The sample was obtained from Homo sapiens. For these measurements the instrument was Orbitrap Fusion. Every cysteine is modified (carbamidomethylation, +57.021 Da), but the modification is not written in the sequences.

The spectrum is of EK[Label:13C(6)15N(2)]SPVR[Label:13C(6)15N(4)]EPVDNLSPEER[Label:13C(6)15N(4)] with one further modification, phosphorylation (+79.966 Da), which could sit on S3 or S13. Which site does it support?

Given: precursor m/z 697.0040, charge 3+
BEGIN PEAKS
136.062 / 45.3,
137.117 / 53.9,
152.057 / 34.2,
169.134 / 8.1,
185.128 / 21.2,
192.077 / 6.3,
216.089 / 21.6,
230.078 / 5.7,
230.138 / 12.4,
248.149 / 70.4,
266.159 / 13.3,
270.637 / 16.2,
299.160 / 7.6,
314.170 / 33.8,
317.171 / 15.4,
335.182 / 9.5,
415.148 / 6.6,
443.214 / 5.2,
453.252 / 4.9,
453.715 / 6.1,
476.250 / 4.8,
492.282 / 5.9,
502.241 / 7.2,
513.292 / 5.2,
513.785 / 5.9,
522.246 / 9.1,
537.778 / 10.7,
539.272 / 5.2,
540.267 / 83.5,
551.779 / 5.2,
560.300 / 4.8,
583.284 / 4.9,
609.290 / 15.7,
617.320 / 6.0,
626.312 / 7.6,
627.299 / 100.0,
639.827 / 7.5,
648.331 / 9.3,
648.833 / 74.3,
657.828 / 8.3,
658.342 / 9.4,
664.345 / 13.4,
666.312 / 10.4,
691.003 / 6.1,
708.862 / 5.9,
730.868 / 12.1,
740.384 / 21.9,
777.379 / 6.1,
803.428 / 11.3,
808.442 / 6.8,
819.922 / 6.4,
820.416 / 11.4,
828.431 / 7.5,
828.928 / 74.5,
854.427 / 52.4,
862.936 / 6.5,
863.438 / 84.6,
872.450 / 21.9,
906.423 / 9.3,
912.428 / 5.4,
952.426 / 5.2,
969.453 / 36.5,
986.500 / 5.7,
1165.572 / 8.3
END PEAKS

Result: site S3, EK[Label:13C(6)15N(2)]S[Phospho]PVR[Label:13C(6)15N(4)]EPVDNLSPEER[Label:13C(6)15N(4)]. y(5) at 627.299, y(14)^2 at 828.928 and y(7) at 854.427 can be matched with the modification on S3, but not with it on S13.

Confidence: 99%
Interpreted peaks: [(185.128, "y(1)"), (314.170, "y(2)"), (443.214, "y(3)"), (540.267, "y(4)"), (270.637, "y(4)^2"), (627.299, "y(5)"), (740.384, "y(6)"), (854.427, "y(7)"), (969.453, "y(8)"), (1165.572, "y(10)"), (730.868, "y(12)^2"), (828.928, "y(14)^2"), (912.428, "y(15)^2"), (266.159, "b(2)"), (609.290, "y(5)-H2O"), (952.426, "y(8)-NH3"), (819.922, "y(14)-H2O^2"), (820.416, "y(14)-NH3^2"), (863.438, "y(15)-H3PO4^2"), (248.149, "b(2)-H2O"), (335.182, "b(3)-H3PO4"), (415.148, "b(3)-H2O"), (777.379, "b(6)-H2O"), (906.423, "b(7)-H2O"), (453.715, "b(7)-H2O^2"), (502.241, "b(8)-H2O^2"), (551.779, "b(9)-H2O^2"), (666.312, "b(11)-H2O^2"), (664.345, "precursor-H3PO4^3"), (691.003, "precursor-H2O^3"), (230.078, "int. DN"), (492.282, "int. PVR[Label:13C(6)15N(4)]E"), (626.312, "int. PVDNLS")]